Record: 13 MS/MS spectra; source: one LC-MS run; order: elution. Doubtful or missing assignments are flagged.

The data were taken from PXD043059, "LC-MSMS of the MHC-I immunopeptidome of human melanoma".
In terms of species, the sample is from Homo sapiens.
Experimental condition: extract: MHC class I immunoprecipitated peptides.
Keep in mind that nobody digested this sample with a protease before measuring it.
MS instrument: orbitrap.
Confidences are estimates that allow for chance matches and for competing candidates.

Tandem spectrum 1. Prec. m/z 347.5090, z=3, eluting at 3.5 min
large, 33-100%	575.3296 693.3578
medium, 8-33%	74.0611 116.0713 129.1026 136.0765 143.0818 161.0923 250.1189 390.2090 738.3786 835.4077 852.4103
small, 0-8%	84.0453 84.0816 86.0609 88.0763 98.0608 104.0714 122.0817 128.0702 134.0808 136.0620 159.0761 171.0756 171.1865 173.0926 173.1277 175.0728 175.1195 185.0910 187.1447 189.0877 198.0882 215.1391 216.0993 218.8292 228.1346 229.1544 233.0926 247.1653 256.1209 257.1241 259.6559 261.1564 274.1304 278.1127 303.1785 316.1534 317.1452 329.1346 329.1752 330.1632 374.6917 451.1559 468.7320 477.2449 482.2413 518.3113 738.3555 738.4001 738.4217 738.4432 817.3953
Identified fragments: {"74.0611": "Imm-T", "84.0453": "Imm-Q-17", "84.0816": "Imm-K-17", "136.0765": "Imm-Y", "161.0923": "a2", "171.0756": "b2-18", "175.1195": "y1", "189.0877": "b2", "259.6559": "y4(2+)", "303.1785": "y2", "390.2090": "y3", "468.7320": "y8-17(2+)", "477.2449": "y8(2+)", "518.3113": "y4", "575.3296": "y5", "738.3555": "b7", "738.3786": "y6", "835.4077": "y7-17"}
Ranking:
1. STNYGKSQR (0.99)
Explained intensity: 40% | Precursor neutral mass: 1039.505 Da

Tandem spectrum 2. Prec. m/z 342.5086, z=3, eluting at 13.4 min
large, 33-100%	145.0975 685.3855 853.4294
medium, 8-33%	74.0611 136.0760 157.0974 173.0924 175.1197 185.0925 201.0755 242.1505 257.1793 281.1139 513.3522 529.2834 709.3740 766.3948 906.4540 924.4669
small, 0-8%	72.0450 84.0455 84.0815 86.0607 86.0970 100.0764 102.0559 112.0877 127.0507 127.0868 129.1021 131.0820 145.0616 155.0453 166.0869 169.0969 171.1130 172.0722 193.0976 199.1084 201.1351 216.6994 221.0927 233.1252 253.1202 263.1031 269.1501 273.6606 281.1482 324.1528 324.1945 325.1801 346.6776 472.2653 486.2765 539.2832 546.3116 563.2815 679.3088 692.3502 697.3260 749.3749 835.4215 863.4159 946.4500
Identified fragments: {"74.0611": "a1", "112.0877": "Imm-R-17", "127.0507": "SG-18 internal", "136.0760": "Imm-Y", "145.0616": "SG internal", "145.0975": "a2", "173.0924": "b2", "175.1197": "y1", "193.0976": "GY-28 internal", "221.0927": "GY internal", "273.6606": "y5(2+)", "346.6776": "y6-17(2+)", "472.2653": "y4-17", "529.2834": "y5-17", "546.3116": "y5", "692.3502": "y6-17", "709.3740": "y6", "749.3749": "y7-17", "766.3948": "y7", "835.4215": "y8-18", "853.4294": "y8", "906.4540": "y9-18", "924.4669": "y9"}
Ranking:
1. TASGYGGTRR (0.99)
Explained intensity: 57% | Precursor neutral mass: 1024.504 Da

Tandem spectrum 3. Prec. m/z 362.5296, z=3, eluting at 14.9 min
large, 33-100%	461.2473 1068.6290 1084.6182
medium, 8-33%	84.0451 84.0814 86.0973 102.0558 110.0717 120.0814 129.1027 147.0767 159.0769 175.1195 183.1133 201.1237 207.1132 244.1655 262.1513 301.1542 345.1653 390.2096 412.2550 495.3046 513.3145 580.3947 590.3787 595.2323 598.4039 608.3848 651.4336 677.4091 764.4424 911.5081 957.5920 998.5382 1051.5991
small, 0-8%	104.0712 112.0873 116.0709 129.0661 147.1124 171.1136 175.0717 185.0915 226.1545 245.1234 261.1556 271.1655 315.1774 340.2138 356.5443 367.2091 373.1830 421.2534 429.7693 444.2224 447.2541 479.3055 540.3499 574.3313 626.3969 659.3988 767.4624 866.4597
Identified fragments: {"84.0814": "Imm-K-17", "110.0717": "Imm-H", "120.0814": "Imm-F", "129.1027": "y1-18", "147.0767": "a2", "147.1124": "y1", "175.0717": "b2", "226.1545": "y2-18", "244.1655": "y2", "412.2550": "y4", "447.2541": "y8-18(2+)", "540.3499": "y5", "677.4091": "y6", "764.4424": "y7", "911.5081": "y8", "998.5382": "y9"}
Ranking:
1. SSFSHKPAPK (0.99)
Explained intensity: 22% | Precursor neutral mass: 1084.567 Da

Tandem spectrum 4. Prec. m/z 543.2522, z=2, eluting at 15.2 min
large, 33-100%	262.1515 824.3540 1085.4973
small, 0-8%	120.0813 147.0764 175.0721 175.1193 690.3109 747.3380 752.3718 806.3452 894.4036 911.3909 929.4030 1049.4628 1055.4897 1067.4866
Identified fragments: {"120.0813": "Imm-F", "147.0764": "a2", "175.0721": "b2", "175.1193": "y1", "262.1515": "y2", "690.3109": "y6-17", "747.3380": "y7-17", "806.3452": "b8-18", "824.3540": "b8", "894.4036": "y8-17", "911.3909": "b9", "1085.4973": "parent"}
Ranking:
1. SSFGSRSDSR (0.90)
Explained intensity: 93% | Precursor neutral mass: 1084.490 Da

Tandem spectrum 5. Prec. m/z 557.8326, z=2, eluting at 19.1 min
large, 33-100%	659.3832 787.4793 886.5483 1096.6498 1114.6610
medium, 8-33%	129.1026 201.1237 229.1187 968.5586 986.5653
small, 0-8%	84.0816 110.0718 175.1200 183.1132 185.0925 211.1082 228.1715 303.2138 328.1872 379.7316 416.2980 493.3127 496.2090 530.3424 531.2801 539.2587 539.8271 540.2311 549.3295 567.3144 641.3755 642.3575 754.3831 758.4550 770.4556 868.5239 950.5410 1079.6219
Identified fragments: {"84.0816": "Imm-K-17", "129.1026": "y1-18", "201.1237": "a2", "211.1082": "b2-18", "228.1715": "VK internal", "229.1187": "b2", "303.2138": "y2", "328.1872": "b3", "416.2980": "y3", "493.3127": "y8(2+)", "530.3424": "y4", "567.3144": "b5-18", "641.3755": "y5-18", "642.3575": "y5-17", "659.3832": "y5", "770.4556": "y6-17", "787.4793": "y6", "886.5483": "y7", "950.5410": "b8-18", "968.5586": "b8", "1114.6610": "parent"}
Ranking:
1. EVVKENIRK (0.99)
Explained intensity: 74% | Precursor neutral mass: 1113.651 Da

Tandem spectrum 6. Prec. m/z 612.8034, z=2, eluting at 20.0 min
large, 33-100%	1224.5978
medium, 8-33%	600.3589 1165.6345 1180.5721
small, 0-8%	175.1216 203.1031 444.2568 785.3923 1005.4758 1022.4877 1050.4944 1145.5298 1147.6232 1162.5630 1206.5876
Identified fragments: {"175.1216": "y1", "203.1031": "b2", "444.2568": "y4", "600.3589": "y5", "785.3923": "y7-17", "1005.4758": "y9-17", "1022.4877": "y9", "1050.4944": "b10", "1224.5978": "parent"}
Ranking:
1. TTGYSDRPTAR (0.90)
Explained intensity: 80% | Precursor neutral mass: 1223.592 Da

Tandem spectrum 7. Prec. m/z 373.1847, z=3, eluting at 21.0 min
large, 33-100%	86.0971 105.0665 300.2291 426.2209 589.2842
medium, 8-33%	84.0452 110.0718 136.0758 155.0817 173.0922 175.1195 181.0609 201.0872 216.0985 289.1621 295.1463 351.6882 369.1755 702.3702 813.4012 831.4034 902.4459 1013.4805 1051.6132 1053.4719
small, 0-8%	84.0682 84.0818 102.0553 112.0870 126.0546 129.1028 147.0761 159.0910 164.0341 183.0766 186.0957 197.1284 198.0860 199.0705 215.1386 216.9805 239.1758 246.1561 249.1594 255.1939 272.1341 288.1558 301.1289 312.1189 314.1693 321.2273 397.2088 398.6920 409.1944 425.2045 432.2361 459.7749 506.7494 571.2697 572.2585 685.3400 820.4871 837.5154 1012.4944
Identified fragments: {"84.0452": "Imm-E-18", "86.0971": "Imm-L/I", "102.0553": "Imm-E", "110.0718": "Imm-H", "112.0870": "Imm-R-17", "136.0758": "Imm-Y", "173.0922": "AE-28 internal", "175.1195": "y1", "183.0766": "AE-18 internal", "198.0860": "b2-18", "199.0705": "b2-17", "201.0872": "AE internal", "216.0985": "b2", "272.1341": "y2-17", "289.1621": "y2", "295.1463": "y4(2+)", "301.1289": "YH internal", "314.1693": "AEI internal", "351.6882": "y5(2+)", "409.1944": "y3-17", "426.2209": "y3", "506.7494": "y8-18(2+)", "572.2585": "y4-17", "589.2842": "y4", "685.3400": "y5-17", "702.3702": "y5", "813.4012": "y6-18", "831.4034": "y6", "902.4459": "y7", "1012.4944": "y8-18", "1013.4805": "y8-17"}
Ranking:
1. SQAEIYHNR (0.99)
Explained intensity: 60% | Precursor neutral mass: 1116.532 Da

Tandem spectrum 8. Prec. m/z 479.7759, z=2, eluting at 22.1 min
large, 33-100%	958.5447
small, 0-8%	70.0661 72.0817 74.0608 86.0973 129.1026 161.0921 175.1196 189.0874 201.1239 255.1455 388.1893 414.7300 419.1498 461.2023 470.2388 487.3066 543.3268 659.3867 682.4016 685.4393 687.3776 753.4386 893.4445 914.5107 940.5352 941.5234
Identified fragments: {"70.0661": "Imm-P", "74.0608": "Imm-T", "86.0973": "Imm-L/I", "161.0921": "a2", "175.1196": "y1", "189.0874": "b2", "255.1455": "y2-17", "543.3268": "y5", "659.3867": "a7", "682.4016": "y6-17", "687.3776": "b7", "753.4386": "y7-17", "958.5447": "parent"}
Ranking:
1. STARTGLPR (0.90)
Explained intensity: 81% | Precursor neutral mass: 957.537 Da

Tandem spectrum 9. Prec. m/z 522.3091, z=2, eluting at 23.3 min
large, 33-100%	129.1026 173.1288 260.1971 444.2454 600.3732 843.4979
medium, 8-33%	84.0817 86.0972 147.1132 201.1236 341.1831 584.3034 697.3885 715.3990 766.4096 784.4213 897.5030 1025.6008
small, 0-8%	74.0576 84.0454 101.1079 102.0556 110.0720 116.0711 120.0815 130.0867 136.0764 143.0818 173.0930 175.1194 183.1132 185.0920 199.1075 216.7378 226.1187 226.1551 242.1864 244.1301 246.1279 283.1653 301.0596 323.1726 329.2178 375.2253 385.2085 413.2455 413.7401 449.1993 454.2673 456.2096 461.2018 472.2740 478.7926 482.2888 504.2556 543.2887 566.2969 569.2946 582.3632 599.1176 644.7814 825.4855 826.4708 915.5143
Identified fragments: {"84.0817": "Imm-K-17", "86.0972": "Imm-L/I", "101.1079": "Imm-K", "129.1026": "y1-18", "130.0867": "y1-17", "147.1132": "y1", "173.1288": "a2", "183.1132": "b2-18", "201.1236": "b2", "226.1551": "PK internal", "242.1864": "y2-18", "244.1301": "KD internal", "260.1971": "y2", "329.2178": "b3", "341.1831": "KDP internal", "375.2253": "y3", "413.2455": "y7-18(2+)", "413.7401": "y7-17(2+)", "444.2454": "b4", "454.2673": "IKDP internal", "456.2096": "DPKD internal", "478.7926": "y8(2+)", "582.3632": "y5-18", "600.3732": "y5", "697.3885": "y6-18", "715.3990": "y6", "766.4096": "b7-18", "784.4213": "b7", "825.4855": "y7-18", "826.4708": "y7-17", "843.4979": "y7", "897.5030": "b8"}
Ranking:
1. SIKDPKDLK (0.99)
Explained intensity: 82% | Precursor neutral mass: 1042.604 Da

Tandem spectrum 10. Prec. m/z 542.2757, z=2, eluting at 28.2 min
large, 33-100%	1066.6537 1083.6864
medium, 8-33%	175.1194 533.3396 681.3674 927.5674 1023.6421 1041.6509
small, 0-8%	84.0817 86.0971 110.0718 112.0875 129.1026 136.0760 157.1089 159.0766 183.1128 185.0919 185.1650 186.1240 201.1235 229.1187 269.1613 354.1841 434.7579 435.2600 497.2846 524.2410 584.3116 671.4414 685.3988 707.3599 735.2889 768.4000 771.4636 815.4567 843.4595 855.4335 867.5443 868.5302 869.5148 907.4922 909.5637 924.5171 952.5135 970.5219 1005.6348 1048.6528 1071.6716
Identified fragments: {"112.0875": "Imm-R-17", "157.1089": "y1-18", "175.1194": "y1", "201.1235": "a2", "229.1187": "b2", "497.2846": "y4", "584.3116": "y5", "681.3674": "y6", "768.4000": "y7", "855.4335": "y8"}
Ranking:
1. EVSSPSPPQR (0.90)
Explained intensity: 14% | Precursor neutral mass: 1082.537 Da

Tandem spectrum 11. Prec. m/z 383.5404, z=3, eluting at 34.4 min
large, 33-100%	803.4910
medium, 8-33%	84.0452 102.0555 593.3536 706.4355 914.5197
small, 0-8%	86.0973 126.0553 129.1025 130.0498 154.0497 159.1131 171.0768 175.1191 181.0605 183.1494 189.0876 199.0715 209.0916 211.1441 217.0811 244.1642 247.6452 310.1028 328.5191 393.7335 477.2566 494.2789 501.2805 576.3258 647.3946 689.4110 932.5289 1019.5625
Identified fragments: {"84.0452": "Imm-E-18", "86.0973": "Imm-L/I", "102.0555": "a1", "175.1191": "y1", "183.1494": "PI-28 internal", "189.0876": "a2", "199.0715": "b2-18", "211.1441": "PI internal", "217.0811": "b2", "247.6452": "y3(2+)", "393.7335": "y6-17(2+)", "477.2566": "y3-17", "494.2789": "y3", "501.2805": "y8-18(2+)", "576.3258": "y4-17", "593.3536": "y4", "689.4110": "y5-17", "706.4355": "y5", "803.4910": "y6", "914.5197": "y7-18", "932.5289": "y7", "1019.5625": "y8"}
Ranking:
1. ESEPIVYRR (0.99)
Explained intensity: 89% | Precursor neutral mass: 1147.599 Da

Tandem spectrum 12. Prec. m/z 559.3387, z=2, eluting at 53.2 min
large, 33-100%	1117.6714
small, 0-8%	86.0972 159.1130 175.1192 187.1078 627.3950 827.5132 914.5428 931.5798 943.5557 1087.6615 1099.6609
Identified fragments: {"86.0972": "Imm-L/I", "159.1130": "a2", "175.1192": "y1", "187.1078": "b2", "627.3950": "y5-17", "827.5132": "y7-17", "914.5428": "y8-17", "931.5798": "y8", "943.5557": "b9", "1117.6714": "parent"}
Ranking:
1. SVSSISRILR (0.60)
2. other (0.40)
Precursor neutral mass: 1116.663 Da

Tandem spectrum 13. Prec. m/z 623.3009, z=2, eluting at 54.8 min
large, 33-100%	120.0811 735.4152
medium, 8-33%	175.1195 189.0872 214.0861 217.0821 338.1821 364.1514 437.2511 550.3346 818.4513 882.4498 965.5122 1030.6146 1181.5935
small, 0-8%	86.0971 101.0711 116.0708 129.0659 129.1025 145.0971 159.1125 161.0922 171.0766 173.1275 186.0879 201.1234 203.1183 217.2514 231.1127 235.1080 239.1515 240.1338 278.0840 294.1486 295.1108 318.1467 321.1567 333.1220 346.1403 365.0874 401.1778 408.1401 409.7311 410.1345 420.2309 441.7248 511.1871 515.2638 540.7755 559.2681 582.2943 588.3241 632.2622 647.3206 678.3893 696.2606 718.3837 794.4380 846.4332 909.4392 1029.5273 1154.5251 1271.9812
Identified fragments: {"86.0971": "Imm-L/I", "101.0711": "Imm-Q", "120.0811": "Imm-F", "175.1195": "y1", "186.0879": "GQ internal", "189.0872": "a2", "217.0821": "b2", "295.1108": "FM[Oxidation] internal", "321.1567": "y2-17", "333.1220": "M[Oxidation]GQ internal", "338.1821": "y2", "346.1403": "b3-18", "364.1514": "b3", "409.7311": "y7-64(2+)", "437.2511": "y3", "441.7248": "y7(2+)", "511.1871": "b4", "515.2638": "y8(2+)", "550.3346": "y4", "678.3893": "y5", "696.2606": "b6", "718.3837": "y6-17", "735.4152": "y6", "818.4513": "y7-64", "882.4498": "y7", "1029.5273": "y8"}
Ranking:
1. TDFM[Oxidation]GQIVYR (0.99)
Explained intensity: 72% | Precursor neutral mass: 1244.587 Da